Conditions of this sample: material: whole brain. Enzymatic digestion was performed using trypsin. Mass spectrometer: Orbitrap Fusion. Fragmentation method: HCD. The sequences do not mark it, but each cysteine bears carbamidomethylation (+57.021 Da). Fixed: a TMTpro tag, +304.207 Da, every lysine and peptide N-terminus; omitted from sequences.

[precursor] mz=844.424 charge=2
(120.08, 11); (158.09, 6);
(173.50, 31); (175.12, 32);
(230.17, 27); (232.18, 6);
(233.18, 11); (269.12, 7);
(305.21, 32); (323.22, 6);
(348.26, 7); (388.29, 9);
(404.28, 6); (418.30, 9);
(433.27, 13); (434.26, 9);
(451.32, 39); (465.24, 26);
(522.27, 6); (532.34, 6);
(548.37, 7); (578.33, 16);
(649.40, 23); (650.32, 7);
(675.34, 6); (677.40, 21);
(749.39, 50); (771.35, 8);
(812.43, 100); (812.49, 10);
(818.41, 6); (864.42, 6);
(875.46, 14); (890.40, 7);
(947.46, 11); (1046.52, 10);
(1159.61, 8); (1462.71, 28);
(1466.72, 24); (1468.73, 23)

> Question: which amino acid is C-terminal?
It is arginine (R).

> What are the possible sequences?
CLVM[Oxidation]DVQAFER - 99%

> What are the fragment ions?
{"F immonium": 120.08, "y1-NH3": 158.09, "y1": 175.12, "tag ion": 305.21, "b1": 465.24, "y4": 522.27, "b2": 578.33, "a3": 649.40, "y5": 650.32, "b3": 677.40, "y6": 749.39, "parent-CH4SO²⁺": 812.43, "y7": 864.42, "b5-CH4SO": 875.46, "y8-CH4SO": 947.46, "y9-CH4SO": 1046.52, "y10-CH4SO": 1159.61}

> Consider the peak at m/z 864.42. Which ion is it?
The ion y7 accounts for m/z 864.42: the last 7 residues (DVQAFER), charge 1+.

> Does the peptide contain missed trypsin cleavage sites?
No missed cleavages.

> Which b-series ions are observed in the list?
b1, b2 and b3.